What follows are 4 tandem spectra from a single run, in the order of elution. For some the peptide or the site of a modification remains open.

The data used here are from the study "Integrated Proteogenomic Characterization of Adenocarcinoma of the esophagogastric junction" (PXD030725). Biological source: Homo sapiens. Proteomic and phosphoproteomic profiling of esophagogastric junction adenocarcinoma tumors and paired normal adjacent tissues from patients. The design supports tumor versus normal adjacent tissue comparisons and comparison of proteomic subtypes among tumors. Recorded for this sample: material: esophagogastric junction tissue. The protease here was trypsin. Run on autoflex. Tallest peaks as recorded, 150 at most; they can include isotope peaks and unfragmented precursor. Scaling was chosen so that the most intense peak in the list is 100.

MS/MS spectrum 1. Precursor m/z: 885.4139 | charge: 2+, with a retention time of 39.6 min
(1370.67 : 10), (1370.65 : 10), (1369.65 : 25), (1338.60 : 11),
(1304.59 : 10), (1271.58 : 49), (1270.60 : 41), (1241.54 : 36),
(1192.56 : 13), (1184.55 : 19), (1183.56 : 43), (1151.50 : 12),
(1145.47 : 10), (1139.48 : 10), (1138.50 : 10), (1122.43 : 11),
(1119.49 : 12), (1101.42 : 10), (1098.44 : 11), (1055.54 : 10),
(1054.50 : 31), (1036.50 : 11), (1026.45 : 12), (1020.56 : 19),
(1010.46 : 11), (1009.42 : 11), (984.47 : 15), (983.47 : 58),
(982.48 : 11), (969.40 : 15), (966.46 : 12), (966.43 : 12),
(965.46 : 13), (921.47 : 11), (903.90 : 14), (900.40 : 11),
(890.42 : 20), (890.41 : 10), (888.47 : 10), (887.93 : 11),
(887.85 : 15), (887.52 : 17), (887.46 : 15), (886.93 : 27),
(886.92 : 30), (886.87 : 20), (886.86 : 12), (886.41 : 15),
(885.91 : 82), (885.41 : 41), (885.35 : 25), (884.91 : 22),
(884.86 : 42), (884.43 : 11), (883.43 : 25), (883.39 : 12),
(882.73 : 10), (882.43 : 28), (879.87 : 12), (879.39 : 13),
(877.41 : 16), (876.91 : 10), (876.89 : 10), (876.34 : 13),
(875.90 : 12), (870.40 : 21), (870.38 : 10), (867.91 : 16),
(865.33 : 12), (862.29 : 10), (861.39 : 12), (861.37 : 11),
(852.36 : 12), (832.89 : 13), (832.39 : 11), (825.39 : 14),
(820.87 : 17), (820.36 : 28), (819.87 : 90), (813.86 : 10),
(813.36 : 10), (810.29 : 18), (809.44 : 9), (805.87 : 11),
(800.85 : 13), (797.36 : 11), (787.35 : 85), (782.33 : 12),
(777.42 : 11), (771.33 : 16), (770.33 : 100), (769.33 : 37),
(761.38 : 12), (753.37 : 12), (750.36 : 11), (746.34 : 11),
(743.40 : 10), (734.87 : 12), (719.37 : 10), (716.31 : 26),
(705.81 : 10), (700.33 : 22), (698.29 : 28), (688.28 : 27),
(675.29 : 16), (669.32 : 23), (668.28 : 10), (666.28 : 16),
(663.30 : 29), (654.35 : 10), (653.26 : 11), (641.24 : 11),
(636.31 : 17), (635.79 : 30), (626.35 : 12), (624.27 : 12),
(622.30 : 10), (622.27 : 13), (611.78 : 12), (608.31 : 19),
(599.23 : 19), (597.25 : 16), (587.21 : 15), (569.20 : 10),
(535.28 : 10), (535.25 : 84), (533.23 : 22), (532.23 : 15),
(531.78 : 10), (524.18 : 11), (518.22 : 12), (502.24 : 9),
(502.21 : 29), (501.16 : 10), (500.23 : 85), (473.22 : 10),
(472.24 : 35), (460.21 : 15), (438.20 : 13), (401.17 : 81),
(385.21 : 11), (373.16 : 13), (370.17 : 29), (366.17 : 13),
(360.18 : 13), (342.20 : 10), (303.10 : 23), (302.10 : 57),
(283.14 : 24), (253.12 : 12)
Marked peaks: 302.10 = b(3) | 303.10 = b(3) isotope | 342.20 = y(3)-H2O | 366.17 = internal-HEV | 401.17 = b(4) | 500.23 = b(5) | 608.31 = y(5)-NH3 | 635.79 = y(11)++ | 698.29 = b(7)-H2O | 705.81 = b(13)++ | 716.31 = b(7) | 734.87 = y(13)++ | 769.33 = b(8)-H2O | 770.33 = b(14)++ | 787.35 = b(8) | 819.87 = b(15)++ | 870.40 = b(9)-H2O | 876.89 = parent-NH3++ | 882.43 = y(7) | 883.43 = y(7) isotope | 884.43 = y(7) 2nd isotope | 885.41 = parent++ | 885.91 = parent++ isotope | 886.41 = parent++ 2nd isotope | 886.92 = parent++ 3rd isotope | 965.46 = y(8)-H2O | 966.46 = y(8)-H2O isotope | 983.47 = y(8) | 984.47 = y(8) isotope | 1036.50 = y(9)-H2O | 1054.50 = y(9) | 1183.56 = y(10) | 1270.60 = y(11) | 1369.65 = y(12) | 1370.65 = y(12) isotope | 1370.67 = y(12) isotope
Best match: DGEVVSEATQQ(+0.98)QHEVL 40%; or DGEVVSEATQ(+0.98)QQHEVL 35%; or DGEVVSEATQQQ(+0.98)HEVL 20%
Too few site-determining ions to place the modification firmly.
From protein: Desmin (DES, P17661)

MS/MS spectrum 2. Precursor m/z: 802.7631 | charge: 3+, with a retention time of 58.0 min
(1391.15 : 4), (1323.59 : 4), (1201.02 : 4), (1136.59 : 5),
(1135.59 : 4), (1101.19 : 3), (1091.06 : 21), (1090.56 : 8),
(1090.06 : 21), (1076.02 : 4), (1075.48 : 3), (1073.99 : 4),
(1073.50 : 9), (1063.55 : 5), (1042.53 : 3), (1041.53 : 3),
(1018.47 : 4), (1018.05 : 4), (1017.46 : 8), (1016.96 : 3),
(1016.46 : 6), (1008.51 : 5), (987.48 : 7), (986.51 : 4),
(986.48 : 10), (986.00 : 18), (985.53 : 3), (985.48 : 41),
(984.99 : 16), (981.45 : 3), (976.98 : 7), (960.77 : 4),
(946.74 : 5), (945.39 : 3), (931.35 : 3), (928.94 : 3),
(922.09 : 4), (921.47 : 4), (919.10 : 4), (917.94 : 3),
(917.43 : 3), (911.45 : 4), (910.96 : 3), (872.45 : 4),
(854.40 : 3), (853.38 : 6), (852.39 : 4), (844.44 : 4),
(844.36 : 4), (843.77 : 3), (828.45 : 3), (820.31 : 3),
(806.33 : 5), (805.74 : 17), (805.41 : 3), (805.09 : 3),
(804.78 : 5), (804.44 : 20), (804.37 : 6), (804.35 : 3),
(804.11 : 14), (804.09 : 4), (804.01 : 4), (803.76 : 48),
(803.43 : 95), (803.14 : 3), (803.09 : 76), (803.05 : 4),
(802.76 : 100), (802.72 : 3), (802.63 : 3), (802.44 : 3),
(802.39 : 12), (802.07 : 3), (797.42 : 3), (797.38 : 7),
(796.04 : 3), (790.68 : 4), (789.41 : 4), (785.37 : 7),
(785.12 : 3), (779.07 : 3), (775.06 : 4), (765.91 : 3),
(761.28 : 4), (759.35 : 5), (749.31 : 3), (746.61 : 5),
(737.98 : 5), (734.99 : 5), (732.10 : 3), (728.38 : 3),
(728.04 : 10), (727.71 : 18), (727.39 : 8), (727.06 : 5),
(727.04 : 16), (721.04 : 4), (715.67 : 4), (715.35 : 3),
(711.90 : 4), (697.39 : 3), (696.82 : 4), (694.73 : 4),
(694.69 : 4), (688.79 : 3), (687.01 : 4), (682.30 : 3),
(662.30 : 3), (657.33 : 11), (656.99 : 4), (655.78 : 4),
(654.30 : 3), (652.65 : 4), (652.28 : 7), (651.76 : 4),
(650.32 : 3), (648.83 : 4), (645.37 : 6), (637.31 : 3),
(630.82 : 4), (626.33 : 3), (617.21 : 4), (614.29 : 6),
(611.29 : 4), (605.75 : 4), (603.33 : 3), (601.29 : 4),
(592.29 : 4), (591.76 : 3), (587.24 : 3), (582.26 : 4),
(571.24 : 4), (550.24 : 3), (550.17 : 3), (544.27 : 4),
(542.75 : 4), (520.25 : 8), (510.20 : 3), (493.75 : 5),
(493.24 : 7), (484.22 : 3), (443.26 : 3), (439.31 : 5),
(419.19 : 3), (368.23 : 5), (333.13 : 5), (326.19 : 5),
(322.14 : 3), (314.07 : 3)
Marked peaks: 493.24 = y(8)++ | 493.75 = y(8)++ isotope | 650.32 = y(5) | 694.69 = y(18)+++ | 727.04 = y(19)+++ | 802.76 = parent+++ | 803.09 = parent+++ isotope | 803.43 = parent+++ 2nd isotope | 803.76 = parent+++ 3rd isotope | 828.45 = b(15)++ | 984.99 = y(17)++ | 985.48 = y(8) | 986.48 = y(8) isotope | 987.48 = y(8) 2nd isotope | 1041.53 = y(18)++ | 1090.06 = y(19)++ | 1090.56 = y(19)++ isotope
Best match: VKPLPGEEPLFTIPHTQEAFR 70%; or anything else 30%

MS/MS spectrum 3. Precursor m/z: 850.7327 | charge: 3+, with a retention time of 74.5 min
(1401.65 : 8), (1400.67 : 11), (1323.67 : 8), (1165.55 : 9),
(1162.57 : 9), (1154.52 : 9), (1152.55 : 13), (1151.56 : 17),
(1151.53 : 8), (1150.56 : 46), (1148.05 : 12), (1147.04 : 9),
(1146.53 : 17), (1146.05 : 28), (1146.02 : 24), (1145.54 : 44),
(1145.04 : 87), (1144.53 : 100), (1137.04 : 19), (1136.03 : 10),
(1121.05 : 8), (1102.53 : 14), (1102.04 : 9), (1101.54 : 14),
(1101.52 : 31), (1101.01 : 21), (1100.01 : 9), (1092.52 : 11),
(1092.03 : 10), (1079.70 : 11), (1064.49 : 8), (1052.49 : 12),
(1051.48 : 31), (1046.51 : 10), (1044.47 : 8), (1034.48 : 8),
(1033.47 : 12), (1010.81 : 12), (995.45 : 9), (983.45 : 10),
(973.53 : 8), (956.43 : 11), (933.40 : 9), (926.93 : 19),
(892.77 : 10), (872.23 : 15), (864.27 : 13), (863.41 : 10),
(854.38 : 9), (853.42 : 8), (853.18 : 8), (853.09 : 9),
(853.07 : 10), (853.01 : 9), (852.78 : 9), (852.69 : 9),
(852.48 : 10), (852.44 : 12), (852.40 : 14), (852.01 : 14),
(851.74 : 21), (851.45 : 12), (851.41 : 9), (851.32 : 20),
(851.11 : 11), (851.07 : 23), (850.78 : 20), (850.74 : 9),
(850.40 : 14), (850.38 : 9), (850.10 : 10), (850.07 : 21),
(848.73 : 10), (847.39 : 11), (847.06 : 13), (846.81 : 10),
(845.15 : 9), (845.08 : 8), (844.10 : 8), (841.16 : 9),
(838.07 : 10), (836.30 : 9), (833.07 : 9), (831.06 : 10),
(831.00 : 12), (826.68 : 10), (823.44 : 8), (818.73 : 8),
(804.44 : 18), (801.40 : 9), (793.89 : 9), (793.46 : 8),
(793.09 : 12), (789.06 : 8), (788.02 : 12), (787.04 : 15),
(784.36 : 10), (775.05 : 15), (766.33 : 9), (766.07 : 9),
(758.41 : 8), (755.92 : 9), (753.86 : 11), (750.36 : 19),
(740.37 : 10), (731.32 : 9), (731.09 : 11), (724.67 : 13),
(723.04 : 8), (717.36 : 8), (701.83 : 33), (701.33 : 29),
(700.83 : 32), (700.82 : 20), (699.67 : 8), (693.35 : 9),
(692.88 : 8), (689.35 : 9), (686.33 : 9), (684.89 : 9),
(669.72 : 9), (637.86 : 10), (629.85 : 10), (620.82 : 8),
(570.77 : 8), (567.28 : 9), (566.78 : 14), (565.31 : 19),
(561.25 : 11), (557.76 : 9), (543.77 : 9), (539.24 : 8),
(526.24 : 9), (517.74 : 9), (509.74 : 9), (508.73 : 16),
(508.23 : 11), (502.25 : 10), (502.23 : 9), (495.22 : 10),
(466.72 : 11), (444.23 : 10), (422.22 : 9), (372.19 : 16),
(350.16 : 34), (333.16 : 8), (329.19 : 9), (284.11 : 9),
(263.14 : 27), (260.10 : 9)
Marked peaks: 263.14 = y(2) | 350.16 = y(3) | 466.72 = b(8)-H2O++ | 502.23 = internal-QELM | 517.74 = b(9)-NH3++ | 526.24 = b(9)++ | 566.78 = b(10)-H2O++ | 567.28 = b(10)-H2O++ isotope | 686.33 = b(6) | 700.83 = y(12)++ | 750.36 = y(13)++ | 784.36 = y(7)-H2O | 933.40 = y(8) | 1033.47 = b(9)-H2O | 1034.48 = b(9)-H2O isotope | 1044.47 = b(18)++ | 1046.51 = y(9) | 1051.48 = b(9) | 1052.49 = b(9) isotope | 1092.03 = b(19)-H2O++ | 1092.52 = b(19)-NH3++ | 1101.01 = b(19)++ | 1101.52 = b(19)++ isotope | 1136.03 = b(20)-NH3++ | 1144.53 = b(20)++ | 1145.04 = b(20)++ isotope | 1145.54 = b(20)++ 2nd isotope | 1146.02 = y(20)-NH3++ | 1146.05 = b(20)++ 3rd isotope | 1146.53 = y(20)-NH3++ isotope | 1147.04 = y(20)-NH3++ 2nd isotope | 1150.56 = b(10) | 1151.56 = b(10) isotope | 1154.52 = y(20)++ | 1400.67 = y(12)
Best match: KNPMTNYTTVPQELMDHSISPF 85%; or anything else 15%
PTMs: none | Precursor mass error: -6.6 ppm | From protein: Sulfotransferase 1A3 (SULT1A3, P0DMM9) | Order not fixed by the main ion series: K1-N2, P3-N6, Y7-T9, P11-E13, M15-S18, P21-F22

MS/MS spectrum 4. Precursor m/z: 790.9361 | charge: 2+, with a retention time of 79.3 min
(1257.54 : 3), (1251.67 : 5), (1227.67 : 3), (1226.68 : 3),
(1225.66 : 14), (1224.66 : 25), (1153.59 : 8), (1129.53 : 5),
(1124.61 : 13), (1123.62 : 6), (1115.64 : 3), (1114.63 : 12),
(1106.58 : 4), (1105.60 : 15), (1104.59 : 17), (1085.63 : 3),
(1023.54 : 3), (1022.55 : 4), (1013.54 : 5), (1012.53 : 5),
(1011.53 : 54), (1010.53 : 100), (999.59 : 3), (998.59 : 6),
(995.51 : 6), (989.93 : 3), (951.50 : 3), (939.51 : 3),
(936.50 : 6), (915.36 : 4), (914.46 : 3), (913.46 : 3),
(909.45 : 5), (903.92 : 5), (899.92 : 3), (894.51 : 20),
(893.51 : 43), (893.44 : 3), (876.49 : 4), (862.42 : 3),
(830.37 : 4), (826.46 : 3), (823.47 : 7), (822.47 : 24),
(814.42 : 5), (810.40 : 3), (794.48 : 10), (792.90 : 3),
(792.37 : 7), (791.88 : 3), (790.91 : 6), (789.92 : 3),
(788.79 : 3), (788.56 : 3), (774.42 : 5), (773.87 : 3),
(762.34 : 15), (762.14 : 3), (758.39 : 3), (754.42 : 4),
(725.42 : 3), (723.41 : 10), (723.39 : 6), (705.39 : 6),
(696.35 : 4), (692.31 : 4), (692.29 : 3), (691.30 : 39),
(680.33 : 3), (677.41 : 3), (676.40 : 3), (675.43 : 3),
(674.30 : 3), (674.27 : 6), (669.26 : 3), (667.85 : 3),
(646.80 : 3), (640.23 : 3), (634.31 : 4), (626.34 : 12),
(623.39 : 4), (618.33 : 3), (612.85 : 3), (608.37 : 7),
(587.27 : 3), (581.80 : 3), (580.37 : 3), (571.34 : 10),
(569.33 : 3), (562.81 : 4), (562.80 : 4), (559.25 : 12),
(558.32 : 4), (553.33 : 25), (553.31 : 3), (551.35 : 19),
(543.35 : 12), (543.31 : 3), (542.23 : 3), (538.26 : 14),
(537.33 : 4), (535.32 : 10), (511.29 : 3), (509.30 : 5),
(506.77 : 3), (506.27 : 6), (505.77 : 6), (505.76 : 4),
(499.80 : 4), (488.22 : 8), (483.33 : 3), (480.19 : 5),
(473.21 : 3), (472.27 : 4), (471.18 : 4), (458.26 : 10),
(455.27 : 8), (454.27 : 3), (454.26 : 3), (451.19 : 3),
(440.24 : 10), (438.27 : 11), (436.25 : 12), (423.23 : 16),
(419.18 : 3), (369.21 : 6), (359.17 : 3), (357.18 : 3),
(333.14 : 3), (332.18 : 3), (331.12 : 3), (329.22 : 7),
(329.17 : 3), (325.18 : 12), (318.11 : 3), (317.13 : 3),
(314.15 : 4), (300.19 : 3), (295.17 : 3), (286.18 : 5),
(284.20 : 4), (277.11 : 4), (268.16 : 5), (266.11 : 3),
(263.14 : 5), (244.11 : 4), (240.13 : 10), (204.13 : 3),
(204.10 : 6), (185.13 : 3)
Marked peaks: 240.13 = b(3)-H2O | 423.23 = y(3) | 440.24 = b(5)-H2O | 458.26 = b(5) | 505.77 = y(8)++ | 538.26 = y(4) | 543.35 = a(6) | 553.31 = y(9)-H2O++ | 553.33 = b(6)-H2O | 571.34 = b(6) | 634.31 = y(5)-NH3 | 814.42 = y(6) | 913.46 = y(7) | 914.46 = y(7) isotope | 1010.53 = y(8) | 1011.53 = y(8) isotope | 1012.53 = y(8) 2nd isotope | 1013.54 = y(8) 3rd isotope | 1106.58 = y(9)-NH3 | 1123.62 = y(9) | 1224.66 = y(10) | 1225.66 = y(10) isotope
Best match: ASVVTLPVYLN(+0.98)FTR 99%
PTMs: deamidation on N11 | Precursor mass error: -2.1 ppm | From protein: Cytoplasmic dynein 1 heavy chain 1 (DYNC1H1, Q14204) | Order not fixed by the main ion series: A1-V4, Y9-L10, F12-R14